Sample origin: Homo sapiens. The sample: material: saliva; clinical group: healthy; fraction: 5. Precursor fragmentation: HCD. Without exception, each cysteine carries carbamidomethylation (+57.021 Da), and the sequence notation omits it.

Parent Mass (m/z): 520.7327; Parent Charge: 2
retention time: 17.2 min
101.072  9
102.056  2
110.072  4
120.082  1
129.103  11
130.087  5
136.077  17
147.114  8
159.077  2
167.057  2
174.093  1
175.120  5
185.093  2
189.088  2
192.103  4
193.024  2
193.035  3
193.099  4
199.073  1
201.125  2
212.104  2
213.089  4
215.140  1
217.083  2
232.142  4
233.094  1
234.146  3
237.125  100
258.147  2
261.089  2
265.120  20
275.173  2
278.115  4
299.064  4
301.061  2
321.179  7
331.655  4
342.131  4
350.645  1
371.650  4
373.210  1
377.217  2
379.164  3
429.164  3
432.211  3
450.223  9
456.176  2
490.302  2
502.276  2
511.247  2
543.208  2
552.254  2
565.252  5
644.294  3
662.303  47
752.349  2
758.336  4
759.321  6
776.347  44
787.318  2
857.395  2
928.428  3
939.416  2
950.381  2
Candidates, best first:
  TYNPDESSK 99%
Modified residues: none | Chemical formula: C43H65N11O19 | Precursor error: +4.8 ppm | Matched intensity: 79% | Backbone bonds with an ion: 8 of 8 | From protein: Fibrinogen gamma chain (FGG, P02679)
Annotation: [(147.114, "y1"), (234.146, "y2"), (321.179, "y3"), (450.223, "y4"), (565.252, "y5"), (662.303, "y6"), (331.655, "y6++"), (776.347, "y7"), (939.416, "y8"), (265.120, "b2"), (379.164, "b3"), (129.103, "y1-H2O"), (130.087, "y1-NH3"), (432.211, "y4-H2O"), (644.294, "y6-H2O"), (758.336, "y7-H2O"), (759.321, "y7-NH3"), (237.125, "a2"), (185.093, "int PD-CO"), (189.088, "int ES-CO"), (199.073, "int ES-H2O"), (212.104, "int NP"), (213.089, "int PD"), (217.083, "int ES"), (278.115, "int YN"), (342.131, "int PDE"), (429.164, "int PDES"), (456.176, "int NPDE"), (102.056, "imm(E)"), (136.077, "imm(Y)")]